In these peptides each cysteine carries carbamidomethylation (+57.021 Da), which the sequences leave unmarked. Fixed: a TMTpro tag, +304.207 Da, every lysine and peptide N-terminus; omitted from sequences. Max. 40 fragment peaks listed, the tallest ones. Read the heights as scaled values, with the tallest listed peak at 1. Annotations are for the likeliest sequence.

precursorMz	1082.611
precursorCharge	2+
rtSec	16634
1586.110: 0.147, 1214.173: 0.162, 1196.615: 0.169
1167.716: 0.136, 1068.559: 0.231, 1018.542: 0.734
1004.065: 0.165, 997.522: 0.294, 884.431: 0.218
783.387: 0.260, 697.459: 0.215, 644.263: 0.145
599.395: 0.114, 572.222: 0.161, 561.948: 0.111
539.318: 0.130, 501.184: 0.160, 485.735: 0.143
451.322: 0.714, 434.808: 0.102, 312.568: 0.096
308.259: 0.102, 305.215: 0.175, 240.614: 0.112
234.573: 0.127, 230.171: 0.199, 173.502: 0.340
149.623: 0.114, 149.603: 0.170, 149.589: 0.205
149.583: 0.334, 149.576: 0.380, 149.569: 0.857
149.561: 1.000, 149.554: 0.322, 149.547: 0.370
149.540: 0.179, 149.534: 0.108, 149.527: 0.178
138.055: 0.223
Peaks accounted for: 305.215 -> intact tag, 451.322 -> y1, 539.318 -> b2, 697.459 -> y3, 783.387 -> b4, 884.431 -> b5, 997.522 -> b6, 1068.559 -> b7, 1167.716 -> y8, 1196.615 -> b8
Match: SFEDTIAQGITFVK
Probability correct: 99%
Mods: only the fixed ones | Chemical formula: C87[13C]14H160N18[15N]4O29 | Calculated mass: 2163.2073 Da | Matched intensity: 25% | Cleavages seen: 8 of 13 | Taxon: Mus musculus

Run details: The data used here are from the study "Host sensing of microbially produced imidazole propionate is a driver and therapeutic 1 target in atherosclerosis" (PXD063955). The sample comes from Mus musculus. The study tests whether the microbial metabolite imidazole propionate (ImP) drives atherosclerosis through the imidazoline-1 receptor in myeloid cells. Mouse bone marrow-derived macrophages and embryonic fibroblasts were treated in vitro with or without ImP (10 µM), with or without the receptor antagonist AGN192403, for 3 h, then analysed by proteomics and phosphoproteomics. The digestion used trypsin. Acquired on Orbitrap Fusion with HCD.